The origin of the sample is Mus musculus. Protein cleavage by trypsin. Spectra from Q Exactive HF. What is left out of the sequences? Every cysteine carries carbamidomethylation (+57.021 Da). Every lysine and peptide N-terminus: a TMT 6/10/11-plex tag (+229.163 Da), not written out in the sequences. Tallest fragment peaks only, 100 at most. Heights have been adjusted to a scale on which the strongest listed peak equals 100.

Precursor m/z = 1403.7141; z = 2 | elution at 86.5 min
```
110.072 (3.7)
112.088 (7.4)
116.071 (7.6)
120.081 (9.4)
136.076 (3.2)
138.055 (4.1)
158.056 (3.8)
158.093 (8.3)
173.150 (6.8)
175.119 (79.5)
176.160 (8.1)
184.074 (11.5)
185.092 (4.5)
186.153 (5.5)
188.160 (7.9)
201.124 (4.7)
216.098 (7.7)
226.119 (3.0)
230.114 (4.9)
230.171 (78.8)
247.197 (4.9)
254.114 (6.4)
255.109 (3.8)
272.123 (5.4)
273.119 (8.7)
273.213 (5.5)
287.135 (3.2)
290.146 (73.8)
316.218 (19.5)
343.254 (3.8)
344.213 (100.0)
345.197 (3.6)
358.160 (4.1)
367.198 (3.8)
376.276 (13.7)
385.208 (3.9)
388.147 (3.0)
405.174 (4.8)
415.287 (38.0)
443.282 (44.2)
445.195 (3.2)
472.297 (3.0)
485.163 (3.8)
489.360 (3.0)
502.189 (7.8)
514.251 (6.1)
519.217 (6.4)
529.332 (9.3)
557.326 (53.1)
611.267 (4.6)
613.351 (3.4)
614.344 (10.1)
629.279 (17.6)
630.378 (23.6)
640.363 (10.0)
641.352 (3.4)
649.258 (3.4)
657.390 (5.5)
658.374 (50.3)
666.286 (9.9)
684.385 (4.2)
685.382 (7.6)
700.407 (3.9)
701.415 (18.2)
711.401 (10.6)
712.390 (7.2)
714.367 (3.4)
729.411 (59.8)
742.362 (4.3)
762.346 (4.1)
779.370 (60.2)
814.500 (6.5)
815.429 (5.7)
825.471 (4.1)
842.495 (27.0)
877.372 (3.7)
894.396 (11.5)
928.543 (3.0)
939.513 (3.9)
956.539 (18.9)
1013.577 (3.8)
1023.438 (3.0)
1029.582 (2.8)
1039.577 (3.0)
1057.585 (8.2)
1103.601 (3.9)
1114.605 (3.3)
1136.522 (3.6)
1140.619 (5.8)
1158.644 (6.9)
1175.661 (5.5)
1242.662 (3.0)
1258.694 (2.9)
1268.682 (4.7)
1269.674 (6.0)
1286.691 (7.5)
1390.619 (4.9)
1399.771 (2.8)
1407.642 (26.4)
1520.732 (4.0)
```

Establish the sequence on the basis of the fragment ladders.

The precursor is at m/z 1403.7141, its charge is 2+, and its neutral mass is 2805.414 Da.

Take water plus a proton (19.018) as the start and read the y series from the C-terminus:
y1 175.119: +156.101 = R
y2 290.146: +115.027 = D
y3 405.174: +115.028 = D
y4 519.217: +114.043 = N
y5 666.286: +147.069 = F
y6 779.370: +113.084 = L/I
y7 894.396: +115.026 = D
y8 1023.438: +129.042 = E
y9 1136.522: +113.084 = L/I
y 1407.642: +271.120 = a gap that may be D + R (this step gives no order)
y 1520.732: +113.090 = L/I
Subtract the last y ion from the whole peptide (MH+): 1285.69 = an unread stretch

b ladder as read from the N-terminus, with a proton (1.007) as the base:
b1 344.213: +343.206 = N with the terminal +229.16
b2 443.282: +99.069 = V
b3 557.326: +114.044 = N
b4 658.374: +101.048 = T
b5 729.411: +71.037 = A
b6 842.495: +113.084 = L/I
b7 956.539: +114.044 = N
b8 1057.585: +101.046 = T
b9 1158.644: +101.059 = T
b10 1286.691: +128.047 = Q
b11 1399.771: +113.080 = L/I

These singly charged ions give only part of the sequence: NVNTALNTTQL<271.120>LEDLFNDDR. Any L could be I.

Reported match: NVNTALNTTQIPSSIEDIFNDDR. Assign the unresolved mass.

The gap of 271.120 is PSS, calculated 271.117.
Whole peptide: calculated 2805.398 Da, measured 2805.414.

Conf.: high, 99%
Matched peaks:
y1: 175.119
y2: 290.146
y3: 405.174
y4: 519.217
y5: 666.286
y6: 779.370
y7: 894.396
y8: 1023.438
y9: 1136.522
y12: 1407.642
y13: 1520.732
b1: 344.213
b2: 443.282
b3: 557.326
b4: 658.374
b5: 729.411
b6: 842.495
b7: 956.539
b8: 1057.585
b9: 1158.644
b10: 1286.691
b11: 1399.771
y1-NH3: 158.093
y2-NH3: 273.119
y3-NH3: 388.147
y4-NH3: 502.189
y5-NH3: 649.258
y6-NH3: 762.346
y7-NH3: 877.372
y12-NH3: 1390.619
b4-H2O: 640.363
b4-NH3: 641.352
b5-H2O: 711.401
b5-NH3: 712.390
b6-NH3: 825.471
b7-NH3: 939.513
b8-H2O: 1039.577
b9-H2O: 1140.619
b10-H2O: 1268.682
b10-NH3: 1269.674
a1: 316.218
a2: 415.287
a3: 529.332
a4: 630.378
a5: 701.415
a6: 814.500
a7: 928.543
a10: 1258.694
internal PS: 185.092
internal SI: 201.124
internal NT: 216.098
internal TQ: 230.114
internal PSS-H2O: 254.114
internal PSS: 272.123
internal NTA: 287.135
internal IED: 358.160
internal IPSS: 385.208
internal SIED: 445.195
internal PSSIE: 514.251
internal PSSIED: 629.279
R-NH3 immonium: 112.088
F immonium: 120.081
tag ion: 230.171